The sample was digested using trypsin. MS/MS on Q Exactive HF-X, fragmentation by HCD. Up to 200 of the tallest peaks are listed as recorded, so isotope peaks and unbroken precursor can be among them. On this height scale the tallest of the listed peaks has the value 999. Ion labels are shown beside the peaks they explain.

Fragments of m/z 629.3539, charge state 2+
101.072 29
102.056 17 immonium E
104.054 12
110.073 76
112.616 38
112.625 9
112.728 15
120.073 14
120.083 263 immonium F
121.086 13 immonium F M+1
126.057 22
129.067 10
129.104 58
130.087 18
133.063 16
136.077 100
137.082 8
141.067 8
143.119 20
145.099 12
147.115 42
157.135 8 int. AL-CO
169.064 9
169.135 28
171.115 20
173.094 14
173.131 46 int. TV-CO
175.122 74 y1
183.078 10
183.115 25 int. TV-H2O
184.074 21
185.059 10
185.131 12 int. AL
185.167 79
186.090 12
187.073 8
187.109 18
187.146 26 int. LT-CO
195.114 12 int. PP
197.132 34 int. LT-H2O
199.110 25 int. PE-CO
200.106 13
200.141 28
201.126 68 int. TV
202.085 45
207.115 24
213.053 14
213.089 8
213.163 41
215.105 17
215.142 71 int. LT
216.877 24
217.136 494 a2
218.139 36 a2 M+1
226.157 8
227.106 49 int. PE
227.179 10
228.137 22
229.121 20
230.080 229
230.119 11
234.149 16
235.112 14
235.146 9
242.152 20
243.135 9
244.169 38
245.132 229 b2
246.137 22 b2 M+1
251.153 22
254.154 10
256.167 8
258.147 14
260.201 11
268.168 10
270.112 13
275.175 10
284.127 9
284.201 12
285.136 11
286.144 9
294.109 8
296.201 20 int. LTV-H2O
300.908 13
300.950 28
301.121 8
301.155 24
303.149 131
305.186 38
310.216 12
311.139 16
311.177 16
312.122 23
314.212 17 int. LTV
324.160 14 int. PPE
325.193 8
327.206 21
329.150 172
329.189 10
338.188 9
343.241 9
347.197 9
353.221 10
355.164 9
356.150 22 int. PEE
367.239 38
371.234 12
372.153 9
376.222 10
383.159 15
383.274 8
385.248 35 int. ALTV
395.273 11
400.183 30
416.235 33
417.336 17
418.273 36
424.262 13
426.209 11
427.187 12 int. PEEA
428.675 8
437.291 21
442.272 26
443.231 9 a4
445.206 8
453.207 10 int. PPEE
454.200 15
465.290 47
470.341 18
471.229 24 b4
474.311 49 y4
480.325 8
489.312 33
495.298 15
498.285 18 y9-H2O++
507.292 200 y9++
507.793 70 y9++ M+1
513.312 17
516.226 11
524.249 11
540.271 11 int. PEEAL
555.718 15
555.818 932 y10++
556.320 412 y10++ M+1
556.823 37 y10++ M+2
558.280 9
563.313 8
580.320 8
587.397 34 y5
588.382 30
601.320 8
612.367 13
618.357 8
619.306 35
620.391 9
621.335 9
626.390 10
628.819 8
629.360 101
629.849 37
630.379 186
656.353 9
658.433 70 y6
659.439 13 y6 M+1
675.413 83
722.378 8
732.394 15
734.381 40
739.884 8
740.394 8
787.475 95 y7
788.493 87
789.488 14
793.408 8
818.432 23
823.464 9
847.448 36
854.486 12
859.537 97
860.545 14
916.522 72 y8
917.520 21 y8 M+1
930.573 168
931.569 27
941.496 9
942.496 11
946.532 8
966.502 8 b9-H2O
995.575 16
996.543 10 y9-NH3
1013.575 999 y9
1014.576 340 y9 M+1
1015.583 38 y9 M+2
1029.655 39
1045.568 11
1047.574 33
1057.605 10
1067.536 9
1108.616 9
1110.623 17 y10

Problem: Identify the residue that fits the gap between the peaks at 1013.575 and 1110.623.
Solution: Here the gap is 97.048, a match for proline (P) with its residue mass of 97.053.

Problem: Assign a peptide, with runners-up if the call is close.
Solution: FPPEEALTVVR
Probability correct: 99%
Looks chimeric with: NDVAALSVAIASK/2 at m/z 629.86, with 147.115 y1, 230.080 b2, 234.149 y2, 305.186 y3, 329.150 b3, 418.273 y4, 489.312 y5, 588.382 y6, 675.413 y7, 788.493 y8, 859.537 y9, 930.573 y10